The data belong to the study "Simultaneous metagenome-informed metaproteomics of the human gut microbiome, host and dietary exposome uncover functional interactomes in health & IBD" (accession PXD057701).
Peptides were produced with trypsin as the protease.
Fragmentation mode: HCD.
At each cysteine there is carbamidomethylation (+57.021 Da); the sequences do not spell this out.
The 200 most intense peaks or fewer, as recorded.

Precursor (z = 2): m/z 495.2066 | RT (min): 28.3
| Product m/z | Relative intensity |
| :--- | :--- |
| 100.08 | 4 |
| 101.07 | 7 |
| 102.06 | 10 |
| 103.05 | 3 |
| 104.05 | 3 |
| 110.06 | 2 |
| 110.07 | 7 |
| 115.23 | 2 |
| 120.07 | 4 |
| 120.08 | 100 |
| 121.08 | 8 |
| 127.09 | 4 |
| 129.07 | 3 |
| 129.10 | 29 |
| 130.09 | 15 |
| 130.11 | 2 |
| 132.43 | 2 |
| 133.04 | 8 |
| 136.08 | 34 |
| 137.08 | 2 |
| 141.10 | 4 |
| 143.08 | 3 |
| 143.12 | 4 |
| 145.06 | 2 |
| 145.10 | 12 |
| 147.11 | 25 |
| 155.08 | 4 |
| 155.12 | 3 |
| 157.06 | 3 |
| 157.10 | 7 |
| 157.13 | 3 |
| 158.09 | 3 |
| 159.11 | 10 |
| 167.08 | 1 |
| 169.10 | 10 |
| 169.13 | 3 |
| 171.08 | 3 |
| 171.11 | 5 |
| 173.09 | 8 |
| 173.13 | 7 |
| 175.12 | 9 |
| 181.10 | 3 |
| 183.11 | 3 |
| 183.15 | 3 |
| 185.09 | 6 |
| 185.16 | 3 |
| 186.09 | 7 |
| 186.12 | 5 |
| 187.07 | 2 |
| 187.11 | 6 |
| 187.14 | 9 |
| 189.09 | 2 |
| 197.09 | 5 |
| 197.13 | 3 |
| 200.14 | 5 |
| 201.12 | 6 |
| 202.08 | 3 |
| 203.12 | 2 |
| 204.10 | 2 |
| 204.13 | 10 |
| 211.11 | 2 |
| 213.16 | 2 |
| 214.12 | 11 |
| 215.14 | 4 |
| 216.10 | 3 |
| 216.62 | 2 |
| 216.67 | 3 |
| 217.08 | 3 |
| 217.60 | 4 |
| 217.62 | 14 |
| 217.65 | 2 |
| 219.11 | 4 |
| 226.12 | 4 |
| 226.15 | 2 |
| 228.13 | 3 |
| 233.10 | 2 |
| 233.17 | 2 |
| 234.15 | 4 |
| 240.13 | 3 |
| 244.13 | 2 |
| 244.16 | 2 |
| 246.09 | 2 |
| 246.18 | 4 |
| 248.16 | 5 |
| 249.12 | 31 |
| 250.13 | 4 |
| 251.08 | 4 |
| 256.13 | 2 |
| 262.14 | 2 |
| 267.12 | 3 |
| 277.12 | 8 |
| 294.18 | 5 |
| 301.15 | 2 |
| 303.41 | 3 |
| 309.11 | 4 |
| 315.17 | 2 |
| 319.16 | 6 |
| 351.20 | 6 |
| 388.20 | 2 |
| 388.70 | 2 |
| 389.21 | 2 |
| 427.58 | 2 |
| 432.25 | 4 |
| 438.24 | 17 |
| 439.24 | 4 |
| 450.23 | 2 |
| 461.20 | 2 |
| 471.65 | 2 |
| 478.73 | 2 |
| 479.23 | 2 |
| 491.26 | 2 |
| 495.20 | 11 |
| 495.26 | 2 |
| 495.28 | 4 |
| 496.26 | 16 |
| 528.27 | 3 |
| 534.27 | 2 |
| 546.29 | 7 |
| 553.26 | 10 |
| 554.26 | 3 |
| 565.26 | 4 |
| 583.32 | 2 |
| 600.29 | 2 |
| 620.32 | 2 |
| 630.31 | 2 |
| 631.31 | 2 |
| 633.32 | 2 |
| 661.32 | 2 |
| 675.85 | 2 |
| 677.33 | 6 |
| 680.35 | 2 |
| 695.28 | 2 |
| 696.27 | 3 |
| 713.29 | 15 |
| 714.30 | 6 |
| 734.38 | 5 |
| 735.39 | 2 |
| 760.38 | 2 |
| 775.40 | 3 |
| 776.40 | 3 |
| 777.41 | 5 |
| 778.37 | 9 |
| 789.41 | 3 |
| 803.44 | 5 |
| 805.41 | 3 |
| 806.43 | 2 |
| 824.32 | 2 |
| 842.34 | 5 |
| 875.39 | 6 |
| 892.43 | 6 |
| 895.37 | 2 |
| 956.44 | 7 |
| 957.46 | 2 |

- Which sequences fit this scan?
  FECN[+0.9840]SGFK (99%)

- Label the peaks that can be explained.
  imm. E = 102.06, imm. F = 120.08, imm. F 13C = 121.08, y(1)-H2O = 129.10, y(1)-NH3 = 130.09, y(1)-H2O 13C = 130.11, imm. C(cam) = 133.04, y(1) = 147.11, y(4)-NH3 2+ = 211.11, a(2) = 249.12, a(2) 13C = 250.13, b(2) = 277.12, y(2) = 294.18, y(3) = 351.20, y(4) = 438.24, y(4) 13C = 439.24, prec 2+ = 495.20, y(5) = 553.26, y(5) 13C = 554.26, y(6)-H2O = 695.28, y(6)-NH3 = 696.27, y(6) = 713.29, y(6) 13C = 714.30, y(7)-H2O = 824.32, y(7) = 842.34

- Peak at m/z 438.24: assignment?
  The peak at m/z 438.24 comes from y(4), that is, the last 4 residues (SGFK), charge 1+.

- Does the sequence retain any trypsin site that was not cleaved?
  None were missed.

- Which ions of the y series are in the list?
  y1, y2, y3, y4, y5, y6 and y7.

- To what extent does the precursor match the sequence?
  +2.6 ppm, based on a calculated m/z of 495.2053.